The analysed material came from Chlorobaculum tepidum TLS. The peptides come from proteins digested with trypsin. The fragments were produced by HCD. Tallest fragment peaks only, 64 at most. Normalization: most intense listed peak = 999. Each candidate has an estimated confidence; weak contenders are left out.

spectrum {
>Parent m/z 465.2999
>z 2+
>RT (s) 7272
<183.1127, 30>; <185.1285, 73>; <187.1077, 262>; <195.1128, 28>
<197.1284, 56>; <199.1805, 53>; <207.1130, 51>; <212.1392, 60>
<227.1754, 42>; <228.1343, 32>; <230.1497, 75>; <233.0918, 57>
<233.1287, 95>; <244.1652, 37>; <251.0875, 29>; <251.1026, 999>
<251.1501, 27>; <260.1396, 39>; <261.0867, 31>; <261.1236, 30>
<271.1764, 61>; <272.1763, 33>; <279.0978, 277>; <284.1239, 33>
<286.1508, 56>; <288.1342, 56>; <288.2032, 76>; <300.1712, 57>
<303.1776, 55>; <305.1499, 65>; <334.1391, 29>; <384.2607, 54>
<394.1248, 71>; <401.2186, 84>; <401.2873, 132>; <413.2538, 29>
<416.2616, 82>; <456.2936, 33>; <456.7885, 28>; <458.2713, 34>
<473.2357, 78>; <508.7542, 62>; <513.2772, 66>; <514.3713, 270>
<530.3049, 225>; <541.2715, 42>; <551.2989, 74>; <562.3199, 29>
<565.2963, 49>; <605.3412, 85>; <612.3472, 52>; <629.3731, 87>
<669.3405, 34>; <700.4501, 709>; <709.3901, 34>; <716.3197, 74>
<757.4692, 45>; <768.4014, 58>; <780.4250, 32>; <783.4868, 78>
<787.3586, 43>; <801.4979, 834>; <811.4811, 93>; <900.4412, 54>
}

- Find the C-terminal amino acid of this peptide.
  Residue: arginine (R).

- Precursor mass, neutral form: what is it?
  It is 928.585 Da, since (m/z − 1.00728) × 2 gives that value.

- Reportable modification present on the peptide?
  No modification to report.

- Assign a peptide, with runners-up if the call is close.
    KTWLLLR, 99%

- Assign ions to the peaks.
  288.2032 y2, 401.2873 y3, 514.3713 y4, 700.4501 y5, 801.4979 y6, 230.1497 b2, 271.1764 y2-NH3, 384.2607 y3-NH3, 783.4868 y6-H2O, 212.1392 b2-H2O, 456.2936 prec-H2O^2, 456.7885 prec-NH3^2, 401.2186 internal TWL, 413.2538 internal WLL

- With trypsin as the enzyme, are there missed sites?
  Missed cleavages: 1; C-terminal to K1.